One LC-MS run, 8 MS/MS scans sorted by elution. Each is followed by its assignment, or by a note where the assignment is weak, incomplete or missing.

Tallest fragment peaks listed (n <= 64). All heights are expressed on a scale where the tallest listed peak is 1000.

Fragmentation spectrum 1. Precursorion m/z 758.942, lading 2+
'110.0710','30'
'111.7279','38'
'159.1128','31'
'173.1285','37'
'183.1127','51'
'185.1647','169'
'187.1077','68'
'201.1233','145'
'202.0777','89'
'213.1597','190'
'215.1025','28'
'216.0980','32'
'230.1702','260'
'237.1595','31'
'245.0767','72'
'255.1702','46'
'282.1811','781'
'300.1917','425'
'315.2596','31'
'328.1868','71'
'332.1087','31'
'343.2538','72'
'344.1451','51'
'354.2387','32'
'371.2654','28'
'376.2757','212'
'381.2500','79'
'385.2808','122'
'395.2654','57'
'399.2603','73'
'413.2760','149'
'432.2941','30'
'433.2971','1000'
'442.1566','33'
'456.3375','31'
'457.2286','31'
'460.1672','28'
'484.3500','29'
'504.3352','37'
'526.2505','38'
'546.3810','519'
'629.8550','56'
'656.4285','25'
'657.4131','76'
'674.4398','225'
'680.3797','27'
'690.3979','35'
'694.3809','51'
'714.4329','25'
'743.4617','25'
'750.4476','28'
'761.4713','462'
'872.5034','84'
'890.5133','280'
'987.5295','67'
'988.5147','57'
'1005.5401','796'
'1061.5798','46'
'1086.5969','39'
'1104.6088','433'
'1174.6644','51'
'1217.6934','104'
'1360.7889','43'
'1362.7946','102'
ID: LSVLVDESQIGK(+229.16)
Reliability: confident, 99%
Calculated monoisotopic mass: 1515.8711 Da
Matched peaks: y2 (433.2971); y7 (1005.5401); b3-H2O (282.1811); y3 (546.3810); y5 (761.4713); y8 (1104.6088); b3 (300.1917); y6 (890.5133); whole tag (230.1702); y4 (674.4398); y1 (376.2757); internal VL (213.1597); internal VL-CO (185.1647); b4 (413.2760); b2 (201.1233); a4 (385.2808); y9 (1217.6934); y6-H2O (872.5034); y4-NH3 (657.4131); internal SVLV (399.2603); internal DE (245.0767); internal LVD (328.1868); internal SV (187.1077); y7-H2O (987.5295); y7-NH3 (988.5147); b4-H2O (395.2654); b2-H2O (183.1127); internal VDE (344.1451); y8-H2O (1086.5969); a2 (173.1285); internal SQ (216.0980); internal SV-CO (159.1128); internal LVDE (457.2286); internal DES (332.1087); internal DESQ (460.1672); internal VD (215.1025); y4-H2O (656.4285); y5-H2O (743.4617)

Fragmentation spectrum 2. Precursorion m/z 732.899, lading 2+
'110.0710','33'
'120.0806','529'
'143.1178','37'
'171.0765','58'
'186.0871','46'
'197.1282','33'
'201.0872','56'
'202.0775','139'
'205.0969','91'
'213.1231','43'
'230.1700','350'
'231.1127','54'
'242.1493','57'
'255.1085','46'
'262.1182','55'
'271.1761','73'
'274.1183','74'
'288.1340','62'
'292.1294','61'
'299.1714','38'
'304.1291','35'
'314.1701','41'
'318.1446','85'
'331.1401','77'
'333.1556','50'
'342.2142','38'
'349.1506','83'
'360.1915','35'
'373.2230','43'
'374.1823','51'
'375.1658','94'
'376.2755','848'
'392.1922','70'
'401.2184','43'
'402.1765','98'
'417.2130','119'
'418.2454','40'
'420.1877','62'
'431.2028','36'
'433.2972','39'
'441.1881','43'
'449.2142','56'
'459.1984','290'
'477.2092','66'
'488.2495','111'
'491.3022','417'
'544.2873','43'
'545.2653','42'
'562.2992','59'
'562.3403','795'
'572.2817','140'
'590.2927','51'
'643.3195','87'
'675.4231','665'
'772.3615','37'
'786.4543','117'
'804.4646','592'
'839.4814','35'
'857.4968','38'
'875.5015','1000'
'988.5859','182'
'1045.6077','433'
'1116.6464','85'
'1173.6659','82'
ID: SGFGAGLAELADK(+229.16)
Reliability: confident, 99%
Calculated monoisotopic mass: 1463.7823 Da
Matched peaks: y6 (875.5015); y1 (376.2755); y3 (562.3403); y4 (675.4231); y5 (804.4646); immonium F (120.0806); y8 (1045.6077); y2 (491.3022); whole tag (230.1700); b6-H2O (459.1984); y7 (988.5859); b7-H2O (572.2817); y5-H2O (786.4543); b5-H2O (402.1765); internal GF (205.0969); b8-H2O (643.3195); y9 (1116.6464); b4 (349.1506); y10 (1173.6659); b4-H2O (331.1401); b3-H2O (274.1183); a5 (392.1922); b6 (477.2092); b5 (420.1877); b3 (292.1294); a7 (562.2992); internal AGL (242.1493); a6 (449.2142); internal AE (201.0872); internal GFG (262.1182); b7 (590.2927); internal GFGA (333.1556); internal GAG (186.0871); internal LAE (314.1701); internal GAGL (299.1714); y6-H2O (857.4968); b9-H2O (772.3615)

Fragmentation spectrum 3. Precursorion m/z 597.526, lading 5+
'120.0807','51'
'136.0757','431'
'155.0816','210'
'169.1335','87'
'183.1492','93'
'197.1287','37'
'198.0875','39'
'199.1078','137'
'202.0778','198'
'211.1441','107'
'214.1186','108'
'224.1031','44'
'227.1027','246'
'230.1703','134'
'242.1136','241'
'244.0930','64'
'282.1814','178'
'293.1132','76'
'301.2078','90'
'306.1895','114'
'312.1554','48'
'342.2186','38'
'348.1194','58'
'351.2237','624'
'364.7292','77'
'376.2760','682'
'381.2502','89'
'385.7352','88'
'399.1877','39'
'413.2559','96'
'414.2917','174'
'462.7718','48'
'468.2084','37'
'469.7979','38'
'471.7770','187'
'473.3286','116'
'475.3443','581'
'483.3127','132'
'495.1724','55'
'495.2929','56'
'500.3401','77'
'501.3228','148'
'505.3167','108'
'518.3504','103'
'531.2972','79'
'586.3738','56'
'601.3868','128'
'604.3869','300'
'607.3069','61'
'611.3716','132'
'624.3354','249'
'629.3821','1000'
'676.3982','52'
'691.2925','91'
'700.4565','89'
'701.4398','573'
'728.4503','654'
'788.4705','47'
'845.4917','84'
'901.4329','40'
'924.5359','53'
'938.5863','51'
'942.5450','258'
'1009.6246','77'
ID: (+229.16)-AISQVPLAVNEPVN(+0.98)SYEPGSPEVK(+229.16)
Reliability: possible, 60%
Alternative assignments: (+229.16)-AISQVPLAVN(+0.98)EPVNSYEPGSPEVK(+229.16) [unlikely, 25%]
From protein: L-glutamate gamma-semialdehyde dehydrogenase (pruA, A0A1Z3W2Z1)
Protein positions: 4-27
Matched peaks for the leading candidate: b4 (629.3821); y1 (376.2760); b5 (728.4503); y4²⁺ (351.2237); y2 (475.3443); y4 (701.4398); immonium Y (136.0757); y3 (604.3869); y7 (942.5450); internal PLAVNE (624.3354); internal EP (227.1027); internal PGS (242.1136); internal PG (155.0816); y7²⁺ (471.7770); internal PLA (282.1814); b2 (414.2917); b3 (501.3228); internal EP-CO (199.1078); whole tag (230.1703); b3-H2O (483.3127); b4-H2O (611.3716); a4 (601.3868); a3 (473.3286); internal VN (214.1186); internal PL (211.1441); internal PL-CO (183.1492); internal PVN(+0.98)SYE (691.2925); b1 (301.2078); a5 (700.4565); internal VPLA (381.2502); y5-H2O²⁺ (385.7352); internal VP-CO (169.1335); y6 (845.4917); b8 (1009.6246); internal YE (293.1132); internal NE (244.0930); internal PLAVN (495.2929); y3-H2O (586.3738); internal N(+0.98)SYE (495.1724); y7-H2O (924.5359); b7 (938.5863); internal PVN(+0.98) (312.1554); y7-H2O²⁺ (462.7718); y5 (788.4705); internal PGS-H2O (224.1031); internal PVN(+0.98)S (399.1877); y4-H2O²⁺ (342.2186); internal PGSPE (468.2084); internal VP (197.1287)

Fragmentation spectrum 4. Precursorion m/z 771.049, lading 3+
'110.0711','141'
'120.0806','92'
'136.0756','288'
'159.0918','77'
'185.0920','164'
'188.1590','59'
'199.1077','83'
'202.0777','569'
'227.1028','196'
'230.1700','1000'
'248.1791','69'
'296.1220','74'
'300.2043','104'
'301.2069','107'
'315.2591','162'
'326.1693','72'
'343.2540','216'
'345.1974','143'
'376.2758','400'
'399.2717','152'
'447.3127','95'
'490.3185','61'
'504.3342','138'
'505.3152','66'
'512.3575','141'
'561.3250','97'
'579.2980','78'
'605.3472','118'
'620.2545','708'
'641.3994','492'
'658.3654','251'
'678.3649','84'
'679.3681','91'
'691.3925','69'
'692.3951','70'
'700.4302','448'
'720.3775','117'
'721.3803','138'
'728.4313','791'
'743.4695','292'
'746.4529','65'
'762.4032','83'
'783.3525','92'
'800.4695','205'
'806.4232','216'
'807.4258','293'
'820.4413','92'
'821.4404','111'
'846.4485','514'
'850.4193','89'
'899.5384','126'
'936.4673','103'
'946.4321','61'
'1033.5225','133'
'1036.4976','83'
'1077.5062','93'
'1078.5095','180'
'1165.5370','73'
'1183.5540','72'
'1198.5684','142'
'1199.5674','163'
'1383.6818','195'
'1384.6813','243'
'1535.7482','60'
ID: (+229.16)-DC(+57.02)DPHSGLGFIDELQK(+229.16) with a sodium ion in place of a proton (+21.982 Da); the site is not settled
Reliability: unlikely, 35%
Matched peaks: whole tag (230.1700); b3 (620.2545); y13²⁺ (846.4485); y1 (376.2758); b1 (345.1974); immonium H (110.0711); y2 (504.3342); b12²⁺ (783.3525); immonium F (120.0806)

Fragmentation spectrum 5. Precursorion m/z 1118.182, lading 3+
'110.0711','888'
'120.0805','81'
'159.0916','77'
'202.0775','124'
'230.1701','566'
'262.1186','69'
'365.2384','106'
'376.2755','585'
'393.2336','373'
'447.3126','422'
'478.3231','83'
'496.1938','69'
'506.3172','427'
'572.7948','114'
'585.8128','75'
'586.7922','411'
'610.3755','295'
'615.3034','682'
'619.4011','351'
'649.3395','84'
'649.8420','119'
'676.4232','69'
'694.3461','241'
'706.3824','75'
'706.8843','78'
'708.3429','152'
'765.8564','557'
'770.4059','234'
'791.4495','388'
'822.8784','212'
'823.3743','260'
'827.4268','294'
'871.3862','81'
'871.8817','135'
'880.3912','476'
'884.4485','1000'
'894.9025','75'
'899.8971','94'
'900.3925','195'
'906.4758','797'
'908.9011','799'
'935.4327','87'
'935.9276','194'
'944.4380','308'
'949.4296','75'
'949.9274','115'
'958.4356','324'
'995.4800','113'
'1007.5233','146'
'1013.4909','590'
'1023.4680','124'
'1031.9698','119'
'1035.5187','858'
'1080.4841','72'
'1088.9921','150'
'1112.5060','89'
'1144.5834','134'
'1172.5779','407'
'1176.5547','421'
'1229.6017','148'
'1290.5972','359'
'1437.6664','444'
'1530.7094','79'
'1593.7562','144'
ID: (+229.16)-YLIGDDEHGWDNN(+0.98)GVFNYEGGC(+57.02)YAK(+229.16)
Reliability: probable, 95%
Calculated monoisotopic mass: 3351.5185 Da
Matched peaks: y6 (884.4485); immonium H (110.0711); b7 (1035.5187); b14²⁺ (908.9011); b6 (906.4758); b9²⁺ (615.3034); y7 (1013.4909); y1 (376.2755); whole tag (230.1701); b11²⁺ (765.8564); b13²⁺ (880.3912); y10 (1437.6664); b2 (506.3172); y2 (447.3126); y8 (1176.5547); b8²⁺ (586.7922); b8 (1172.5779); b5 (791.4495); b1 (393.2336); y9 (1290.5972); b3 (619.4011); b15²⁺ (958.4356); y3 (610.3755); y5 (827.4268); b12²⁺+i (823.3743); y4 (770.4059); b12²⁺ (822.8784); b14-NH3²⁺ (900.3925); b10²⁺ (708.3429); b17²⁺ (1088.9921); b9 (1229.6017); a7 (1007.5233); y12 (1593.7562); b13-NH3²⁺ (871.8817); a8 (1144.5834); b16²⁺ (1031.9698); b15-NH3²⁺ (949.9274); y7-H2O (995.4800); a1 (365.2384); b14-H2O²⁺ (899.8971); precursor-NH3³⁺ (1112.5060); a2 (478.3231); b13-H2O²⁺ (871.3862); immonium F (120.0805); b11 (1530.7094); immonium W (159.0916); b15-H2O²⁺ (949.4296); b17-NH3²⁺ (1080.4841); b4 (676.4232); internal FN (262.1186); internal HGWD (496.1938)

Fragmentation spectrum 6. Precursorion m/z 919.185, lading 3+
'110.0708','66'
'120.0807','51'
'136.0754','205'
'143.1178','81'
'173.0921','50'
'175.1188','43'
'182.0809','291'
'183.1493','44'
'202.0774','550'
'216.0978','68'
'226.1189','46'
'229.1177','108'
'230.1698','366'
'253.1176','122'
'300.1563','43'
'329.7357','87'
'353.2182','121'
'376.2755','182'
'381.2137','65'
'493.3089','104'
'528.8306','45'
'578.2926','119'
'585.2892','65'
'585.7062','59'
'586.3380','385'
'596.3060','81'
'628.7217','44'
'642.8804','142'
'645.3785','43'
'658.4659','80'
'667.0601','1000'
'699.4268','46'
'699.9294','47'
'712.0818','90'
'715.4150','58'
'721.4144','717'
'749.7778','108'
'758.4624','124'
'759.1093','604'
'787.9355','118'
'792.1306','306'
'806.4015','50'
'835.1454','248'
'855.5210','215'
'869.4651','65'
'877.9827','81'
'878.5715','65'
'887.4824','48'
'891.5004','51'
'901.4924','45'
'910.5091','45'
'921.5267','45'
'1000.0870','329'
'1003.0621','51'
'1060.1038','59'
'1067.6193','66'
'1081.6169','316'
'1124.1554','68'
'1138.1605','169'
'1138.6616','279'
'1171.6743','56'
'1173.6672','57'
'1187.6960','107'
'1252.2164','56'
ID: (+229.16)-AK(+229.16)PTEADIIK(+229.16)EDYIVEAY
Reliability: confident, 99%
Calculated monoisotopic mass: 2754.5300 Da
From protein: DUF5689 domain-containing protein (EU348_17615, A0A411DR90)
Protein positions: 55-72
Matched peaks: b7²⁺ (586.3380); whole tag (230.1698); b12²⁺ (1000.0870); b13²⁺ (1081.6169); y1 (182.0809); b14²⁺+i (1138.6616); immonium Y (136.0754); b14²⁺ (1138.1605); b8²⁺ (642.8804); y2 (253.1176); b15²⁺ (1187.6960); b5²⁺ (493.3089); b2²⁺ (329.7357); b2 (658.4659); internal IK(+229.16)ED (715.4150); b16²⁺ (1252.2164); b7 (1171.6743); b9²⁺+i (699.9294); b9²⁺ (699.4268); b6²⁺ (528.8306); internal ADI (300.1563)

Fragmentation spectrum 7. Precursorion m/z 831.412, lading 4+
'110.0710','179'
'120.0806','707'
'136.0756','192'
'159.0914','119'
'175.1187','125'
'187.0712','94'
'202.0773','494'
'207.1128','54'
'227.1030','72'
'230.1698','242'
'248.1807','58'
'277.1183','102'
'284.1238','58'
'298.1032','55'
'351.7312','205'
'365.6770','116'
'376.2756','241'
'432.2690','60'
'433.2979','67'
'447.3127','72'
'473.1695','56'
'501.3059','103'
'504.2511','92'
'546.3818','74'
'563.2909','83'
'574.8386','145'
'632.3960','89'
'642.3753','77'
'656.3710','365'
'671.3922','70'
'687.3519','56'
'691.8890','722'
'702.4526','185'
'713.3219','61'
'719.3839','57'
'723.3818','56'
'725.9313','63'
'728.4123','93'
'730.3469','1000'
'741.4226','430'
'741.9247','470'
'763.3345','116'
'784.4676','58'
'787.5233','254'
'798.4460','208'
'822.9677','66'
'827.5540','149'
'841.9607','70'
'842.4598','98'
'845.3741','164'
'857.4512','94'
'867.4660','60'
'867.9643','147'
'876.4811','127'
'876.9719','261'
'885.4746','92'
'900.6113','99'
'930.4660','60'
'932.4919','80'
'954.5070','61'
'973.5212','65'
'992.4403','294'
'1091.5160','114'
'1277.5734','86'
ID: (+229.16)-K(+229.16)N(+0.98)GIEFYAVNSSFEGEVFDPENQSR
Reliability: confident, 99%
Calculated monoisotopic mass: 3321.6195 Da
From protein: Hydrolase (EU348_21480, A0A411DTB7)
Protein positions: 64-88
Matched peaks: y6 (730.3469); b8²⁺ (691.8890); immonium F (120.0806); b9²⁺+i (741.9247); b9²⁺ (741.4226); b7²⁺ (656.3710); y8 (992.4403); whole tag (230.1698); b10²⁺ (798.4460); b2²⁺ (351.7312); immonium Y (136.0756); b2 (702.4526); y7 (845.3741); b6²⁺ (574.8386); y1 (175.1187); y6²⁺ (365.6770); y9 (1091.5160); b5²⁺ (501.3059); internal EF (277.1183); b11²⁺+i (842.4598); internal EG (187.0712); b12²⁺ (885.4746); y4 (504.2511); y11 (1277.5734); internal PE (227.1030); b11²⁺ (841.9607); y6-NH3 (713.3219)

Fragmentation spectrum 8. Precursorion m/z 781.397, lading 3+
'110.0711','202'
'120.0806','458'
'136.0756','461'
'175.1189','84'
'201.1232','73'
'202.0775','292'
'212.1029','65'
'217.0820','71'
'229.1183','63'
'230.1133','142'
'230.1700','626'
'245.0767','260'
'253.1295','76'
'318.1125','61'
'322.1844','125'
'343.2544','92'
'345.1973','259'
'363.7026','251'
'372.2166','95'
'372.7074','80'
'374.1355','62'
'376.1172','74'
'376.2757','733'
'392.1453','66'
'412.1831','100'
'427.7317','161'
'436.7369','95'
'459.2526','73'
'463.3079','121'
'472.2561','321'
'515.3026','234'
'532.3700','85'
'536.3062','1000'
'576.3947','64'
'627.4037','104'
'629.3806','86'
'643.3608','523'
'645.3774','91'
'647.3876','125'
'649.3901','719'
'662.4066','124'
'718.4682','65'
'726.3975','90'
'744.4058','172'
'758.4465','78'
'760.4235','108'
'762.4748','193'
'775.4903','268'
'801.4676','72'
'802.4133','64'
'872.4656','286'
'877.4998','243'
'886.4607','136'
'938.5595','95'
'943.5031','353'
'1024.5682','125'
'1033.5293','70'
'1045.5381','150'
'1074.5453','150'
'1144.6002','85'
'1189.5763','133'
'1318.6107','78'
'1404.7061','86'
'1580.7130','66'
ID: (+229.16)-N(+0.98)GLQTQAMDEFDIIC(+57.02)K(+229.16)
Reliability: confident, 99%
Calculated monoisotopic mass: 2341.1700 Da
From protein: Glycosyltransferase family 2 protein (EU348_16985, A0A411DQZ7)
Protein positions: 80-95
Matched peaks: y2 (536.3062); y1 (376.2757); y3 (649.3901); whole tag (230.1700); b4 (643.3608); immonium F (120.0806); b7 (943.5031); b6 (872.4656); internal DE (245.0767); b1 (345.1973); y5 (877.4998); b3 (515.3026); y4 (762.4748); b5 (744.4058); b8 (1074.5453); internal QT (230.1133); b9 (1189.5763); y6 (1024.5682); b5-H2O (726.3975); b10 (1318.6107); internal MDE (376.1172); internal DI-CO (201.1232); internal DE-CO (217.0820); b12 (1580.7130); internal DEF (392.1453); internal QT-H2O (212.1029); internal DI (229.1183); internal DEF-H2O (374.1355); internal AMD (318.1125)

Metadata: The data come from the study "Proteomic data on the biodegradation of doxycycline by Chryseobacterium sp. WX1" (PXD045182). Organism of origin: Chryseobacterium sp. P567. Conditions of this sample: strain: WX1; material: cells; time: 24 h; medium: doxycycline degradation medium. Digestion was done with trypsin. The mass spectrometer used was Orbitrap Exploris 480, with HCD as the fragmentation method.